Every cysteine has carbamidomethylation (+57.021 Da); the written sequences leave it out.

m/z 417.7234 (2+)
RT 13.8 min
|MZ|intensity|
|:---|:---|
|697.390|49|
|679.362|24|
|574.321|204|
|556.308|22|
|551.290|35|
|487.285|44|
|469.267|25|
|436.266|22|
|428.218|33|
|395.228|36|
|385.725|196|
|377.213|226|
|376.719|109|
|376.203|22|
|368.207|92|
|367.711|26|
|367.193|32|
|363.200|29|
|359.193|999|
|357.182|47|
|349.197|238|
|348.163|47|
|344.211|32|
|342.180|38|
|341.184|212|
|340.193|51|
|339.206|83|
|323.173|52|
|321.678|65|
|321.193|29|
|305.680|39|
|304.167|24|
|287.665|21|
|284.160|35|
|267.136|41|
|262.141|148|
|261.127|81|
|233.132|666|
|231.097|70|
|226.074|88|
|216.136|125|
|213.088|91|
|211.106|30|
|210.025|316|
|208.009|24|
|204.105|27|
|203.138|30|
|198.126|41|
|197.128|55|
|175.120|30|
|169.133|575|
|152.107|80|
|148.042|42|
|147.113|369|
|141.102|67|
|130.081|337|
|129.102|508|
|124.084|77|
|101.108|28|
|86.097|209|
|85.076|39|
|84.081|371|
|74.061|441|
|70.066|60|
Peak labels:
147.113 → y1 +K
262.141 → y2 +D
359.193 → y3 +P
487.285 → y4 +K
574.321 → y5 +S
287.665 → y5^2
344.211 → y6^2 +I
261.127 → b2 +M(+15.99)I
348.163 → b3 +S
129.102 → y1-18
341.184 → y3-18
556.308 → y5-18
197.128 → b2-64
284.160 → b3-64
233.132 → a2
385.725 → parent-64^2
428.218 → int. SKPD
70.066 → imm P
84.081 → imm K-17
86.097 → imm L/I
101.108 → imm K
Proposed sequence: M(+15.99)ISKPDK
Estimated confidence: very strong
Formula: C35H63N9O12S; Precursor mass error: +0.7 ppm; Bonds covered: 6 of 6; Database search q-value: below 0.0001; Taxon: Streptococcus pneumoniae

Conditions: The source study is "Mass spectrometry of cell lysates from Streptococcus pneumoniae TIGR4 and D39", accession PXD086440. Species listed for the study: Streptococcus pneumoniae TIGR4 and Streptococcus pneumoniae D39. Sample conditions: strain: TIGR4; genotype: wild type; material: cell lysate; extract: size-exclusion fractions 4-5, >10 kDa, SDS-PAGE band. The enzyme used for digestion was trypsin. Tandem mass spectra were obtained on Q Exactive HF.